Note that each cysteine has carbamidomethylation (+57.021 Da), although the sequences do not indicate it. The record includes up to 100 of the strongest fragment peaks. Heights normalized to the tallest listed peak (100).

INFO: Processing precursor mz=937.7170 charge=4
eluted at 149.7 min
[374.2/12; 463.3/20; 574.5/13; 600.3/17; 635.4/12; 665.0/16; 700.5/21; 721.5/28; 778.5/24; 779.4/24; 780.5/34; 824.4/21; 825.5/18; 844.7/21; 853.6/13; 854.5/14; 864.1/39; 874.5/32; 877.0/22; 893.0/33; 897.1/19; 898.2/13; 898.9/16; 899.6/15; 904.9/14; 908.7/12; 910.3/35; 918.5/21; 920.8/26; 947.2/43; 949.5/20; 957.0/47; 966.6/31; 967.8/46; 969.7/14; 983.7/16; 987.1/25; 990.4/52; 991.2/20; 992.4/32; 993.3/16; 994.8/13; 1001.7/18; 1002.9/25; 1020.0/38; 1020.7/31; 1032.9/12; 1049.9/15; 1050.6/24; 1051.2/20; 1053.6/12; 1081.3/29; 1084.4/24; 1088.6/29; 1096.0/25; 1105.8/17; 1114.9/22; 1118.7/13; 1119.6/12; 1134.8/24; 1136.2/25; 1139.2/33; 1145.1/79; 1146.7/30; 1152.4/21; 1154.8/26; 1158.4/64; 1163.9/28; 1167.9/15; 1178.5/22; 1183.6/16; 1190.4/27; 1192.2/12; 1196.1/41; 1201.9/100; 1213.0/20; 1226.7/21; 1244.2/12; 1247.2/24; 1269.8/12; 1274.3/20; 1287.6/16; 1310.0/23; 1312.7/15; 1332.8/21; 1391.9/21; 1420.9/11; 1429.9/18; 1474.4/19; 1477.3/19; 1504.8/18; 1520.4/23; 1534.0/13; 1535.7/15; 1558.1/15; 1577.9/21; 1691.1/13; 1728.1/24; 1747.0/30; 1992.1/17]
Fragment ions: 779.4 [y7]; 1020.7 [y9]; 1391.9 [y12]; 665.0 [b11 2+]; 721.5 [b12 2+]; 778.5 [b13 2+]; 1050.6 [b19 2+]; 1114.9 [b20 2+]; 1183.6 [b10-NH3]; 1105.8 [b20-H2O 2+]
Leading candidate: FAQLLEEIKQQLNSTADAVQEQDQQLSNNFGLQ (fairly confident)
Formula: C161H255N45O58
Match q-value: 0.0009
From protein: Type VII secretion system extracellular protein A (esxA, P0C046)
Organism: Staphylococcus aureus
Observed mass: 3746.839 Da

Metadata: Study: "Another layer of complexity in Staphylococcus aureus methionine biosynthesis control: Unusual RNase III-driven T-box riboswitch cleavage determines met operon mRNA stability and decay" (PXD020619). The sample was taken from Staphylococcus aureus subsp. aureus str. Newman. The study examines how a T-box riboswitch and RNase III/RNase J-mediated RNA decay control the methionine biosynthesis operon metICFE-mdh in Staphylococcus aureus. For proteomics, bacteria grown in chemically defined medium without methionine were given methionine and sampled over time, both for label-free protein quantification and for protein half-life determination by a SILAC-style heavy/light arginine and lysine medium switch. The digestion used trypsin. Fragment ions were generated by CID. Expect fragment mass errors of up to 0.5 m/z.